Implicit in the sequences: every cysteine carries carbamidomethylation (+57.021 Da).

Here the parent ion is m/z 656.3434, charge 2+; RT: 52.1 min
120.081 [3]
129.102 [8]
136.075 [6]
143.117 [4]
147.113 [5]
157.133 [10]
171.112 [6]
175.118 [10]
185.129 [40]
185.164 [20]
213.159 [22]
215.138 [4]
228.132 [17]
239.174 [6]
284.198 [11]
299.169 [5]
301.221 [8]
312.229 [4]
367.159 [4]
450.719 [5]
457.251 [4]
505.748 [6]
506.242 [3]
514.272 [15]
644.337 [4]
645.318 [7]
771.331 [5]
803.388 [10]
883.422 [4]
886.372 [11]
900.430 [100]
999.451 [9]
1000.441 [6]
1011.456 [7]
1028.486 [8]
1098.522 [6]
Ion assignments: y1 (175.118) | y4 (457.251) | y5 (514.272) | y6 (645.318) | y8 (803.388) | y9 (900.430) | y9 2+ (450.719) | y10 (1028.486) | b2 (185.129) | b3 (284.198) | y9-NH3 (883.422) | y10-NH3 (1011.456) | y10-H2O 2+ (505.748) | y10-NH3 2+ (506.242) | a2 (157.133) | AV-CO internal (143.117) | AV internal (171.112) | VQ internal (228.132) | AVQ internal (299.169)
Putative peptide: IAVQPGTMGPQGR, probability 0.99
Modifications: none
Calculated mass: 1310.6765 Da
Precursor mass error: -3.2 ppm
Intensity explained: 67%
Cleavages seen: 8 of 12
Protein's organism: Rattus norvegicus
Residues whose order the peaks leave open: I1-A2, G6-T7, P10-G12

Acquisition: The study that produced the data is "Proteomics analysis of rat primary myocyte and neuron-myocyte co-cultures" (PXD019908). The sample was taken from Rattus norvegicus. Digestion: trypsin. Mass spectrometer: Q Exactive.